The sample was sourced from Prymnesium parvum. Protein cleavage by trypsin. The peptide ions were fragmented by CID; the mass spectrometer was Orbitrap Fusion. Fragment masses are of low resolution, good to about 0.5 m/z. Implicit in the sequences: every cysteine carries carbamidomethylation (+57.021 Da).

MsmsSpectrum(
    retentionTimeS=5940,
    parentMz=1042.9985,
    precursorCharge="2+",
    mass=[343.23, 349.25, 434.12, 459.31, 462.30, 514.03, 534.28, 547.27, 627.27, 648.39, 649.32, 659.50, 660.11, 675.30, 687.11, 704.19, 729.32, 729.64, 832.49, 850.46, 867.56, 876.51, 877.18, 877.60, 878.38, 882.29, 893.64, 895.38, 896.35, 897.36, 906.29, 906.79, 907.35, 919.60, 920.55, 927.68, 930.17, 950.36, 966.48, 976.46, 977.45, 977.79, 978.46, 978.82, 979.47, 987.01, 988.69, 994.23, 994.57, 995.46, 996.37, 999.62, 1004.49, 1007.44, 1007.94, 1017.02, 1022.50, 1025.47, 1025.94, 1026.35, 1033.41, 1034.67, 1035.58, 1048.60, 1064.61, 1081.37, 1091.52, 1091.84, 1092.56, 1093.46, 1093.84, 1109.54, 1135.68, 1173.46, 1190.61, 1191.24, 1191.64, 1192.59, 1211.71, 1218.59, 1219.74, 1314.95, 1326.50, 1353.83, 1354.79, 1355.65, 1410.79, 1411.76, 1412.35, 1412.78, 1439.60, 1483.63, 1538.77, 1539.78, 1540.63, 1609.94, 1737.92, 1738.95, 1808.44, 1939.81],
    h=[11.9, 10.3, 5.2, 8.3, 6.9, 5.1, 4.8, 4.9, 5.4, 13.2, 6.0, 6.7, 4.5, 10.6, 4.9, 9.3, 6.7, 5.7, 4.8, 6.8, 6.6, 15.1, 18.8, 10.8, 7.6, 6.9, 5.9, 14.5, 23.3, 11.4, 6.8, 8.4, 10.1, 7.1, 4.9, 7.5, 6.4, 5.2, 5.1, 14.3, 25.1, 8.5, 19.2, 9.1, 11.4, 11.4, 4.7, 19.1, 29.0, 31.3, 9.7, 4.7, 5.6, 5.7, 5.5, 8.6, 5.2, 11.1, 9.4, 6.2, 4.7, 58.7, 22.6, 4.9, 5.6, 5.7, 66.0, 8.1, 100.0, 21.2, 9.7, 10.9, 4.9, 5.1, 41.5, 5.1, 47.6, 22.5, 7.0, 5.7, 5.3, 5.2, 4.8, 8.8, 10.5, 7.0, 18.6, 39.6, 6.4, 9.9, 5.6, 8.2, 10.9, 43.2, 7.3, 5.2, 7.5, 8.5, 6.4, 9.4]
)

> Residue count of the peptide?
A total of 20 residues.

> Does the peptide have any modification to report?
No, none.

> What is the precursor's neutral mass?
2083.982 Da, obtained as 2 × (m/z − 1.00728).

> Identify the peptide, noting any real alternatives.
ICCLGAGYVGGPTMSVIAMK
Confidence in the match: 85%
Other possibilities: ICCLGAGYVGGTPMSVIAMK (15%)
The peaks leave doubt about the order of one residue pair.

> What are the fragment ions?
349.25 y3, 434.12 b3, 462.30 y4, 547.27 b4, 648.39 y6, 649.32 y6 M+1, 675.30 b6, 704.19 a7, 867.56 a8, 877.18 b8-H2O, 895.38 b8, 906.79 y18^2+, 966.48 a9, 976.46 b9-H2O, 977.45 y9, 994.57 b9, 1033.41 b10-H2O, 1091.52 y11, 1190.61 y12, 1353.83 y13, 1410.79 y14, 1538.77 y16

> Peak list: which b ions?
b3, b4, b6, b8 and b9.

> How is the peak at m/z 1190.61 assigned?
mz=1190.61; ion=y12; description=the last 12 residues (VGGPTMSVIAMK), charge 1+

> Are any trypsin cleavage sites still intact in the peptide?
None were missed.